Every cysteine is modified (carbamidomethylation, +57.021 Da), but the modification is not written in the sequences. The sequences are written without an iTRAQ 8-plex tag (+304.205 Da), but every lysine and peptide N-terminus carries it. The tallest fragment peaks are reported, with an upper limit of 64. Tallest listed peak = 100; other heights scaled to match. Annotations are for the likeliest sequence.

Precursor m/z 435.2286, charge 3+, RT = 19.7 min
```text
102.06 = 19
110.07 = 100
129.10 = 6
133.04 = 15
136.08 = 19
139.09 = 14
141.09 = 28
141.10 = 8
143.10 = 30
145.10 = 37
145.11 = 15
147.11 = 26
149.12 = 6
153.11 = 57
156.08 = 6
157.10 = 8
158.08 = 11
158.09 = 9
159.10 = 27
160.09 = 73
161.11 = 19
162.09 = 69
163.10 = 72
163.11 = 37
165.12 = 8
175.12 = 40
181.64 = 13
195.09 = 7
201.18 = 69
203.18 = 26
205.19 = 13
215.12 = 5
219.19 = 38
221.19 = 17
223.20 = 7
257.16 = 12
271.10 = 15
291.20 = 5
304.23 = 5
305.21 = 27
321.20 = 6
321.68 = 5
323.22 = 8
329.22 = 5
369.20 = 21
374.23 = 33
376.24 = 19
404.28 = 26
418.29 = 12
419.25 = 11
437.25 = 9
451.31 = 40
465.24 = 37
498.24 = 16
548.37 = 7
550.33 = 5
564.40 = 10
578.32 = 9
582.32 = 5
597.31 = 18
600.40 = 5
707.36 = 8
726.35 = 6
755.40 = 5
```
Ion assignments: y1 175.12 | y3 369.20 | y4 498.24 | y5 597.31 | y6 726.35 | b1 465.24 | b2 578.32 | b3 707.36 | y1-NH3 158.09 | a1 437.25 | a2 550.33 | imm. E 102.06 | imm. H 110.07 | imm. C(cam) 133.04
Sequences that fit:
1) CLEVEGHR, probability 0.99
Mods: only the fixed ones
Calculated mass: 1302.6657 Da
Matched intensity: 23%
Bond coverage: 6 of 7
Protein match: Coagulation factor XII (F12, P00748)
Taxon: Homo sapiens
Order not shown by the fragments: G6-H7

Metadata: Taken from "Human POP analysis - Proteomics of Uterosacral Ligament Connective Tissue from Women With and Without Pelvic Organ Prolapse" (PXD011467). The sample originates from Homo sapiens. Sample conditions: material: uterosacral ligament connective tissue. Digestion protease: trypsin. The spectra were recorded on Q Exactive.